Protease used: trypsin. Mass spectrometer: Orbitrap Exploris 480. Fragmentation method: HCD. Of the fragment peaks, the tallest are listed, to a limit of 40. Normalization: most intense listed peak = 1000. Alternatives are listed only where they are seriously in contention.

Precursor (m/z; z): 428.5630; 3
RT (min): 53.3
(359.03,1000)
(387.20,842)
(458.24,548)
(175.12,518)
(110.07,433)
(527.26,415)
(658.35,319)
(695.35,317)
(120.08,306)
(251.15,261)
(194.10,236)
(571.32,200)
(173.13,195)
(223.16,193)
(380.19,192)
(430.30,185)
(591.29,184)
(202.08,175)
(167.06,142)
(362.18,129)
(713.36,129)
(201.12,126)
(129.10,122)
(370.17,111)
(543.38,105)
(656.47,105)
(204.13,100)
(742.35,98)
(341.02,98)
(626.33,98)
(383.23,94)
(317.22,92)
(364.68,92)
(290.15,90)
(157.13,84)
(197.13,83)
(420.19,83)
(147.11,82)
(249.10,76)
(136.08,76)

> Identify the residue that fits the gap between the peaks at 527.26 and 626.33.
The spacing comes out at 99.07. That corresponds to valine (V), residue mass 99.07.

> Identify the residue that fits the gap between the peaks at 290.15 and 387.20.
The interval measures 97.05 and matches proline (P), residue mass 97.05.

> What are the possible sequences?
HIEFVSLAPDR (very strong)

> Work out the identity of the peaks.
387.20 y3
458.24 y4
175.12 y1
110.07 immonium H
527.26 b4
658.35 y6
695.35 b6-H2O
120.08 immonium F
251.15 b2
194.10 y3++
571.32 y5
173.13 internal SL-CO
223.16 a2
380.19 b3
362.18 b3-H2O
713.36 b6
201.12 internal SL
370.17 y3-NH3
626.33 b5
290.15 y2
Probable second peptide in the scan: SNLILLGK (2+, m/z 429.28): y1 147.11, b2 202.08, y2 204.13, y3 317.22, y4 430.30, y5 543.38, y6 656.47